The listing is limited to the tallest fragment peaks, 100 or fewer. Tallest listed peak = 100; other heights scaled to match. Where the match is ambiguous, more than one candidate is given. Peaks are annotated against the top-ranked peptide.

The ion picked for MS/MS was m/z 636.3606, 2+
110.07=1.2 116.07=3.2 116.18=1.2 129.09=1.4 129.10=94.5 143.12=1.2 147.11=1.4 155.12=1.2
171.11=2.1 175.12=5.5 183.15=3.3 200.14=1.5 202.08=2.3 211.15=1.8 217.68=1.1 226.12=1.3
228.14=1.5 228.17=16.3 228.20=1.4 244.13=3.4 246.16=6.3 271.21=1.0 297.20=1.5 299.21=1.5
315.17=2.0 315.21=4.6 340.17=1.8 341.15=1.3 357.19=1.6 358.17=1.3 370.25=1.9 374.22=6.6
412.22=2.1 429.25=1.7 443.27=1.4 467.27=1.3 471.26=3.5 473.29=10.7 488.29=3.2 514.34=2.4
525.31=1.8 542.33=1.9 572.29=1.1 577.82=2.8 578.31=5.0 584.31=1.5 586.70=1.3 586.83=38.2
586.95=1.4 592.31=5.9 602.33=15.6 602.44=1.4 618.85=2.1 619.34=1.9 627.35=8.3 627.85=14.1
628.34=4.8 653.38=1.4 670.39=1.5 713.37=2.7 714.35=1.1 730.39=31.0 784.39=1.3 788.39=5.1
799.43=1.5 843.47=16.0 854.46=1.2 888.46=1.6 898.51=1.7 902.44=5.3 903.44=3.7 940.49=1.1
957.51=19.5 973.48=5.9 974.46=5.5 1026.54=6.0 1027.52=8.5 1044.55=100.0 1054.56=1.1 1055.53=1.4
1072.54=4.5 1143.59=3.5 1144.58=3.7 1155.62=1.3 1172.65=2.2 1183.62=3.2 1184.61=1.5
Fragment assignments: 175.12 (y1), 202.08 (SN internal), 211.15 (b2-NH3), 228.17 (b2), 246.16 (y2), 297.20 (b3-H2O), 315.17 (SNL internal), 315.21 (b3), 357.19 (y3-NH3), 374.22 (y3), 412.22 (b4-NH3), 429.25 (b4), 443.27 (KSNL internal), 473.29 (y4), 514.34 (a5), 525.31 (b5-NH3), 542.33 (b5), 577.82 (y10-H2O²⁺), 578.31 (y10-NH3²⁺), 584.31 (y5-H2O), 586.83 (y10²⁺), 602.33 (y5), 627.35 (precursor-H2O²⁺), 627.85 (precursor-NH3²⁺), 670.39 (b6), 713.37 (y6-NH3), 730.39 (y6), 799.43 (b7), 843.47 (y7), 898.51 (b8), 940.49 (y8-NH3), 957.51 (y8), 1026.54 (y9-H2O), 1027.52 (y9-NH3), 1044.55 (y9), 1155.62 (y10-NH3), 1172.65 (y10)
Top candidate: VKSNLQEVQAR - secure, 99%
Modifications: none | Formula: C53H94N18O18 | Intensity explained: 63% | Cleavages seen: 10 of 10 | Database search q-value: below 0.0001 | Stretches of unproven order: none
Apparently also in the isolation window: KAVANGQDIEAR/2 at m/z 636.34, with 200.14 (b2), 299.21 (b3), 370.25 (b4), 488.29 (y4), 788.39 (y7), 902.44 (y8), 973.48 (y9), 1072.54 (y10)

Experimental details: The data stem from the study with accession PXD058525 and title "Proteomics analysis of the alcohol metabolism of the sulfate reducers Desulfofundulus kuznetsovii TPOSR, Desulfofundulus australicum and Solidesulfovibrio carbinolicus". Conditions of this sample: material: cells; genotype: wild type; treatment: electron donor: methanol; dose: 20 mM; medium: sulfate basal medium with cobalt and vitamin B12; time: mid-exponential phase. The sample was digested using trypsin. Spectra were recorded on Orbitrap Exploris 480 using HCD fragmentation.